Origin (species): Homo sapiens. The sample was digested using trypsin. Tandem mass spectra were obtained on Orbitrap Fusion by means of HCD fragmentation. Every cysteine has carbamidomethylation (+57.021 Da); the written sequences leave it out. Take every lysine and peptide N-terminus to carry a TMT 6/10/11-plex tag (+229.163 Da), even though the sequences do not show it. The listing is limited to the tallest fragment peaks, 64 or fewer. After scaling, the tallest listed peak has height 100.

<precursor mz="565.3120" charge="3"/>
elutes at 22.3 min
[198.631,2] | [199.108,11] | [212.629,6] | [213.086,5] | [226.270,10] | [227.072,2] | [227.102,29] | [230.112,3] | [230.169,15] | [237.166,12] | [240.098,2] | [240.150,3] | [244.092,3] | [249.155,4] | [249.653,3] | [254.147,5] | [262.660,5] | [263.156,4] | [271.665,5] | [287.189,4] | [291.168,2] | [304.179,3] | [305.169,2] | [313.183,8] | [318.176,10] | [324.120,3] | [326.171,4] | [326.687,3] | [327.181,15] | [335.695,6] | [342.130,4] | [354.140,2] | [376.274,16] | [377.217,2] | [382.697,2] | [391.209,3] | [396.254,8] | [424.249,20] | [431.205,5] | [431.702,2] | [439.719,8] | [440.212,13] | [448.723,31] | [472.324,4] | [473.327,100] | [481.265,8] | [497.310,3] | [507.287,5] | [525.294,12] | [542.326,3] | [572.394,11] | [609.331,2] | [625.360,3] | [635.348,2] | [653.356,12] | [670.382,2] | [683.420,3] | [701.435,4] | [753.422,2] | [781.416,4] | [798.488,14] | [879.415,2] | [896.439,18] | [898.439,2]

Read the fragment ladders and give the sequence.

The 3+ precursor ion, m/z 565.3120, has neutral mass 1692.914 Da.

Series: y; read from: C-terminus; start: water plus a proton (19.018):
y1 376.274: +357.256 = K(+229.16)
y2 473.327: +97.053 = P
y3 572.394: +99.067 = V
y4 701.435: +129.041 = E
y5 798.488: +97.053 = P
MH+ exceeds the last y ion by 895.43, corresponding to an unread stretch

The b ladder begins at 1.007 (a proton) and is read from the N-terminus:
b1 287.189: +286.182 = G with the terminal +229.16
b2 424.249: +137.060 = H
b3 525.294: +101.045 = T
b4 653.356: +128.062 = Q
b5 781.416: +128.060 = Q
b6 896.439: +115.023 = D

GHTQQDPEVPK matches; calculated mass 1692.920 Da.

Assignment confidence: near certain
Annotation:
199.108,PE-CO internal
212.629,b2(2+)
213.086,DP internal
227.102,PE internal
230.112,TQ internal
230.169,intact tag
237.166,y2(2+)
244.092,QD internal
254.147,b3-H2O(2+)
263.156,b3(2+)
287.189,b1
318.176,b4-H2O(2+)
324.120,DPE-H2O internal
326.171,PEV internal
327.181,b4(2+)
342.130,DPE internal
376.274,y1
382.697,b5-NH3(2+)
391.209,b5(2+)
396.254,a2
424.249,b2
439.719,b6-H2O(2+)
440.212,b6-NH3(2+)
448.723,b6(2+)
473.327,y2
507.287,b3-H2O
525.294,b3
572.394,y3
625.360,a4
635.348,b4-H2O
653.356,b4
683.420,y4-H2O
701.435,y4
753.422,a5
781.416,b5
798.488,y5
879.415,b6-NH3
896.439,b6